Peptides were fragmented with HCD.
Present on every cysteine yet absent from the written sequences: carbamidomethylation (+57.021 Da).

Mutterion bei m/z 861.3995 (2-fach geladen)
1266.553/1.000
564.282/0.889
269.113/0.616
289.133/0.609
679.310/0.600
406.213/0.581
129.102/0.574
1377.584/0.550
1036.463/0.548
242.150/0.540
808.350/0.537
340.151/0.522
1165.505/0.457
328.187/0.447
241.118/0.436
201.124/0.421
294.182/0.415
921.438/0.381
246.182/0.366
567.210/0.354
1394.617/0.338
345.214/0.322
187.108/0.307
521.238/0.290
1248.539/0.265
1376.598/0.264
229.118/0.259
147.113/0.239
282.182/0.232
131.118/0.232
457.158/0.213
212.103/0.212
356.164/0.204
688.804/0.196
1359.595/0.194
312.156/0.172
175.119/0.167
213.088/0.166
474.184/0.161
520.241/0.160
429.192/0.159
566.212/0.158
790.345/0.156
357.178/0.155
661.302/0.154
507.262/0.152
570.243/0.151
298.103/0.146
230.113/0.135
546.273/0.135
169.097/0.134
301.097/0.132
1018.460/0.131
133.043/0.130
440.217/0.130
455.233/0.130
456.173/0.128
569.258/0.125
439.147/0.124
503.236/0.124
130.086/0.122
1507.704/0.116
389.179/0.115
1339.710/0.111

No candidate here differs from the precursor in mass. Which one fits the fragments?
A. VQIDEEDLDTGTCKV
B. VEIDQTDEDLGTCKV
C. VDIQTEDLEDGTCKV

C (VDIQTEDLEDGTCKV).

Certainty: 0.99
Identified fragments:
133.043: imm(C(cam))
187.108: a2
201.124: int. DI-CO
212.103: int. QT-H2O
229.118: int. DI
230.113: int. QT
242.150: int. IQ
246.182: y2
289.133: int. CK
328.187: b3
357.178: int. DIQ
406.213: y3
474.184: int. QTED
507.262: y4
546.273: y5-H2O
564.282: y5
661.302: y6-H2O
679.310: y6
688.804: y12-H2O^2
790.345: y7-H2O
808.350: y7
921.438: y8
1018.460: y9-H2O
1036.463: y9
1165.505: y10
1248.539: y11-H2O
1266.553: y11
1376.598: y12-H2O
1377.584: y12-NH3
1394.617: y12
1507.704: y13